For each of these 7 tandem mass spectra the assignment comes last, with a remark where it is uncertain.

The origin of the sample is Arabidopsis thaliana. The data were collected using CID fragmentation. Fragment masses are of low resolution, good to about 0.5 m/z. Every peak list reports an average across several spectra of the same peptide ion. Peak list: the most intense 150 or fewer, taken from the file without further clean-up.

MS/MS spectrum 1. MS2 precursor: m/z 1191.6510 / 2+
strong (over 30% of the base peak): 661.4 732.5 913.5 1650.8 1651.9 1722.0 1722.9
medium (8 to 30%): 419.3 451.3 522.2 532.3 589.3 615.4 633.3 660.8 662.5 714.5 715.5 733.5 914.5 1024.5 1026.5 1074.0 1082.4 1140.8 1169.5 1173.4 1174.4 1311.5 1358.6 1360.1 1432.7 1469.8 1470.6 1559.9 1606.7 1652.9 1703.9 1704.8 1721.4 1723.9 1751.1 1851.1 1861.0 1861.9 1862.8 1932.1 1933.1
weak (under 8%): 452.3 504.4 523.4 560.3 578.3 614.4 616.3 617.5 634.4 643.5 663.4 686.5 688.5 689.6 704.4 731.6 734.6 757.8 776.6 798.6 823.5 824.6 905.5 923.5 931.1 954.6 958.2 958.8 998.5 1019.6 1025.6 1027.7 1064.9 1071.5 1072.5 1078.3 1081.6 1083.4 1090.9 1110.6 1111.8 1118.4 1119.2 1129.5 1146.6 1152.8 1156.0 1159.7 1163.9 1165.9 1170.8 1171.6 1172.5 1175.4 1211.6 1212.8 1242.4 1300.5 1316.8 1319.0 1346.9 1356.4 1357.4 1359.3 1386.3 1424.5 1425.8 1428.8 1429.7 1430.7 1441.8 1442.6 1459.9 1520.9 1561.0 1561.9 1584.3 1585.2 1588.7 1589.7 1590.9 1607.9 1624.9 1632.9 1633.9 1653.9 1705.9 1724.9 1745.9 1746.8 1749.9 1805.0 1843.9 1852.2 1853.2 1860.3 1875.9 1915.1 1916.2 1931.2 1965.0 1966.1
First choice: (itraq8)-NLTVPELTQQMWDAK(itraq8), probability 99%
Molecular formula: C92[13C]14H172N26[15N]2O31S
Fragment annotation: [(419.3, "b1"), (451.3, "y1"), (452.3, "y1 iso1"), (522.2, "y2"), (523.4, "y2 iso1"), (532.3, "b2"), (615.4, "b3-H2O"), (633.3, "b3"), (634.4, "b3 iso1"), (714.5, "b4-H2O"), (732.5, "b4"), (733.5, "b4 iso1"), (823.5, "y4"), (954.6, "y5"), (1071.5, "b7"), (1082.4, "y6"), (1083.4, "y6 iso1"), (1311.5, "y8"), (1428.8, "b10"), (1559.9, "b11"), (1561.0, "b11 iso1"), (1632.9, "y11-H2O"), (1650.8, "y11"), (1651.9, "y11 iso1"), (1745.9, "b12"), (1746.8, "b12 iso1"), (1749.9, "y12"), (1751.1, "y12 iso1"), (1843.9, "b13-NH3"), (1851.1, "y13"), (1852.2, "y13 iso1"), (1861.0, "b13"), (1861.9, "b13 iso1"), (1932.1, "b14"), (1933.1, "b14 iso1")]

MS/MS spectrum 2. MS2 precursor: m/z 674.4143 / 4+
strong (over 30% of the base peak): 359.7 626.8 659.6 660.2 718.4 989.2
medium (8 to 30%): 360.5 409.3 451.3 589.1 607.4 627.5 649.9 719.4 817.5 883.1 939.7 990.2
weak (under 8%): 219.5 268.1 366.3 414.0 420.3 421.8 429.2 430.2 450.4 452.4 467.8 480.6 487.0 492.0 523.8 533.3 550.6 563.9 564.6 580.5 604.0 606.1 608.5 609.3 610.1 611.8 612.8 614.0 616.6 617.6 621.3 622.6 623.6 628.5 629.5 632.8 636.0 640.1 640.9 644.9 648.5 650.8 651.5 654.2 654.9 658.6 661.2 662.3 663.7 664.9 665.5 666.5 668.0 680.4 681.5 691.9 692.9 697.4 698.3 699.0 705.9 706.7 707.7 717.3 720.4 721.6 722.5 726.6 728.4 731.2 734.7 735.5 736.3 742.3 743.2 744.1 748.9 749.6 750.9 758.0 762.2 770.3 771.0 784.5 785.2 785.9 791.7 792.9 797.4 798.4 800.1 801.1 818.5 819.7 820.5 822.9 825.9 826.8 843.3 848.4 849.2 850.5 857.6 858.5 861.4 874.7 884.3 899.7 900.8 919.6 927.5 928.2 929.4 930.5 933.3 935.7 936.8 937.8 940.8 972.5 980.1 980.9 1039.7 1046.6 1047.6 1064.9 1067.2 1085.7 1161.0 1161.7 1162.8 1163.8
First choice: (itraq8)-K(itraq8)MVDVLVEQNIVPGIK(itraq8), probability 99%
Molecular formula: C101[13C]21H212N29[15N]3O32S
Fragment annotation: [(359.7, "y4²⁺"), (409.3, "y5²⁺"), (451.3, "y1"), (452.4, "y1 iso1"), (621.3, "y3"), (697.4, "b7²⁺"), (718.4, "y4"), (719.4, "y4 iso1"), (817.5, "y5"), (818.5, "y5 iso1"), (825.9, "b9²⁺"), (883.1, "b10²⁺"), (939.7, "b11²⁺"), (989.2, "b12²⁺")]

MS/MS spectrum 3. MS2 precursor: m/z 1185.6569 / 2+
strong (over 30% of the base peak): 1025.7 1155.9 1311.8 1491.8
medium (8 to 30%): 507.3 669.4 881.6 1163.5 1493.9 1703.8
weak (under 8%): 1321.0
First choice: (itraq8)-SNYNFEK(itraq8)PFLYLAR, probability 60%
Fragment annotation: [(669.4, "b3"), (1311.8, "y8"), (1491.8, "b7")]

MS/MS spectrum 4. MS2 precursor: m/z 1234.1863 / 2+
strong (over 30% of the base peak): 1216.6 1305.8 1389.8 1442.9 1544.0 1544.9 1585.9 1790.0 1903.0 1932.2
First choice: (itraq8)-VDEYITHNLTLGEINK(itraq8), probability 90%
Molecular formula: C96[13C]14H179N27[15N]2O34
Fragment annotation: [(1305.8, "y9"), (1389.8, "b9"), (1442.9, "y10"), (1544.0, "y11"), (1544.9, "y11 iso1"), (1585.9, "b11-H2O"), (1790.0, "b13"), (1903.0, "b14")]

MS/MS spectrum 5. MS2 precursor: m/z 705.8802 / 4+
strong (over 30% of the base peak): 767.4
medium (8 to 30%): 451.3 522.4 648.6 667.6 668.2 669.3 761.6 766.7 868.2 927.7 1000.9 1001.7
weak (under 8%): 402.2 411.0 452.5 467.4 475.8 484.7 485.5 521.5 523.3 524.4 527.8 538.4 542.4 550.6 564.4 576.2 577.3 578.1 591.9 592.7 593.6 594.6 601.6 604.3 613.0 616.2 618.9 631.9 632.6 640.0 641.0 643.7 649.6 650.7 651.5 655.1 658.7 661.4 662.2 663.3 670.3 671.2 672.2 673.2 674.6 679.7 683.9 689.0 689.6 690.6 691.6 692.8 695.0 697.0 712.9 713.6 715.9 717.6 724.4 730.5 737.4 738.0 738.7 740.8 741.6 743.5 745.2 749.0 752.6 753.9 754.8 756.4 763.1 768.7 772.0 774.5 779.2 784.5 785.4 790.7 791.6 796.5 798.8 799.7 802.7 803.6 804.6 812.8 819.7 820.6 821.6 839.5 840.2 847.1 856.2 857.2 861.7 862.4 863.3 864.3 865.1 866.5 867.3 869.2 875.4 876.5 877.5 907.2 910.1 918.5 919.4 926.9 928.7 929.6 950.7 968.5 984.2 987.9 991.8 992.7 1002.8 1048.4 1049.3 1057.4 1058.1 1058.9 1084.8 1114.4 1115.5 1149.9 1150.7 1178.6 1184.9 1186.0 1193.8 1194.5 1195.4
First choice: (itraq8)-LGEHNIDVLEGN(deam)EQFINAAK(itraq8), probability 75%; (itraq8)-LGEHNIDVLEGNEQ(deam)FINAAK(itraq8), probability 15%; (itraq8)-LGEHN(deam)IDVLEGNEQFINAAK(itraq8), probability 10%
The doubt is over which residue is modified.
Fragment annotation for the leading candidate: [(451.3, "y1"), (452.5, "y1 iso1"), (522.4, "y2"), (523.3, "y2 iso1"), (593.6, "y3"), (594.6, "y3 iso1"), (648.6, "b9²⁺"), (712.9, "b10²⁺"), (767.4, "b18³⁺"), (926.9, "y14²⁺"), (927.7, "b14²⁺"), (1000.9, "b15²⁺")]

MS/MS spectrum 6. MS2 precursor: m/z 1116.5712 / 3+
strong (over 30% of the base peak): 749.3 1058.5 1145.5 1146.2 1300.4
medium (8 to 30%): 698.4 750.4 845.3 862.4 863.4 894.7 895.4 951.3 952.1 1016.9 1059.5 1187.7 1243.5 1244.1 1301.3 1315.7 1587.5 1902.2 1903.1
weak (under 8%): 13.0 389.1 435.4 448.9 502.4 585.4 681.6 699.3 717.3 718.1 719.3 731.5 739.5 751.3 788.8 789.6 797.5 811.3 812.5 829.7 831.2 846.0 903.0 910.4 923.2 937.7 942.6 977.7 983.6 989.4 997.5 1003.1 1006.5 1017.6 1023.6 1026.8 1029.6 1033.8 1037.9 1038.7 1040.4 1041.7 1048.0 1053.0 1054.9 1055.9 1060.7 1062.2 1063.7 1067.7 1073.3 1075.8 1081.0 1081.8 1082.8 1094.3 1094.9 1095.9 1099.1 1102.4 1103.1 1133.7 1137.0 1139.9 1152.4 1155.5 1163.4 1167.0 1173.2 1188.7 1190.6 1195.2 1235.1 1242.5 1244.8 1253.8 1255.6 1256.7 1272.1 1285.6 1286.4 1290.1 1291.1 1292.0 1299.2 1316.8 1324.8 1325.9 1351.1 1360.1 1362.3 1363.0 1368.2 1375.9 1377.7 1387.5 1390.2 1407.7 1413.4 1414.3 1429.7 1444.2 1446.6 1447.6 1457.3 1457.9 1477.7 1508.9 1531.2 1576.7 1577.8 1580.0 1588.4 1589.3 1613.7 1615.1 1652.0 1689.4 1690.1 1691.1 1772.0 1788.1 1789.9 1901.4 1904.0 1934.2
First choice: (itraq8)-TLC(cam)EDNDPIDVLVIMQEPVLPGC(cam)FLR, probability 45%; (itraq8)-TLC(cam)EDNDPLDVLVLMQEPVLPGC(cam)FLR, probability 45%
I/L variants: identical fragment masses.
Fragment annotation for the leading candidate: [(749.3, "y6"), (750.4, "y6 iso1"), (845.3, "y7-NH3 or b12²⁺"), (862.4, "y7"), (863.4, "y7 iso1"), (894.7, "b13²⁺"), (951.3, "b14²⁺"), (1016.9, "b15²⁺"), (1058.5, "y9"), (1059.5, "y9 iso1"), (1081.0, "b16²⁺"), (1145.5, "b17²⁺"), (1152.4, "b7"), (1187.7, "y10"), (1188.7, "y10 iso1"), (1243.5, "b19²⁺"), (1300.4, "b20²⁺"), (1315.7, "y11"), (1316.8, "y11 iso1"), (1576.7, "b11"), (1577.8, "b11 iso1"), (1587.5, "b25²⁺"), (1902.2, "b14"), (1903.1, "b14 iso1")]

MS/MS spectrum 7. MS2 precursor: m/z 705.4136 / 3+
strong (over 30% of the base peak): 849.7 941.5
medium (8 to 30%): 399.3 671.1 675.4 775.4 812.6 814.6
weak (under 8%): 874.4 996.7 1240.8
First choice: (itraq8)-APLLIIAEDVTGEALATL, probability 60%
Fragment annotation: [(399.3, "y4-H2O"), (775.4, "y8"), (812.6, "b5"), (849.7, "b14²⁺"), (874.4, "y9"), (941.5, "b16²⁺"), (996.7, "b7"), (1240.8, "b9")]